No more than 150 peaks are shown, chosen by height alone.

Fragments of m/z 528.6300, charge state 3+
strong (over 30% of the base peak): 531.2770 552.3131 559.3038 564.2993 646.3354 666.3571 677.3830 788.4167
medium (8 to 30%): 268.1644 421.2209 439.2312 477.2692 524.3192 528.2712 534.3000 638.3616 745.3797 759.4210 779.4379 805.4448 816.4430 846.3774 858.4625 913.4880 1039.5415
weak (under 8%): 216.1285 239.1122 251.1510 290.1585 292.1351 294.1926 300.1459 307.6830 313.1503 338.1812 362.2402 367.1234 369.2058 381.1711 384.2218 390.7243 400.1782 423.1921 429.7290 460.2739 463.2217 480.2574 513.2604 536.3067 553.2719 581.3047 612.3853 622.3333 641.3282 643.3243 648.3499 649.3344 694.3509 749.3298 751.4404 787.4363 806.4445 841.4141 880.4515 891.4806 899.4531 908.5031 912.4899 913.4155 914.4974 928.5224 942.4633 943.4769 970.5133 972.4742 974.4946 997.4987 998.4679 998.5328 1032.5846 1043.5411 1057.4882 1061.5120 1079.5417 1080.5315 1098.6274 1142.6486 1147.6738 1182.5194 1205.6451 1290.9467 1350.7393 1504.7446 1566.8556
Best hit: HISTLNIQLSDSKK
Estimated confidence: confident
Modified residues: none
Mass error: +0.2 ppm
Cleavages seen: 10 of 13
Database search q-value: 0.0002
From protein: Myosin-11 (MYH11, P35749)
Protein's organism: Homo sapiens
Order not shown by the fragments: H1-I2, S12-K14
Fragment matches: 362.2402 y_3, 477.2692 y_4, 564.2993 y_5, 677.3830 y_6, 805.4448 y_7, 1032.5846 y_9, 251.1510 b_2, 338.1812 b_3, 439.2312 b_4, 552.3131 b_5, 666.3571 b_6, 779.4379 b_7, 787.4363 y_7-H2O, 788.4167 y_7-NH3, 421.2209 b_4-H2O, 534.3000 b_5-H2O, 648.3499 b_6-H2O, 649.3344 b_6-NH3, 646.3354 b_12-H2O++, 524.3192 a_5, 638.3616 a_6, 806.4445 y_7 isotope

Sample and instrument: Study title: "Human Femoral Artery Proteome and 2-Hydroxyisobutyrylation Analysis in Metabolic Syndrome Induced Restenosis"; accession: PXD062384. Sample: Homo sapiens. The enzyme used for digestion was trypsin. MS used: timsTOF Pro. These are deconvoluted peaks, so an ion of higher charge, the precursor included, can appear at its 1+ m/z.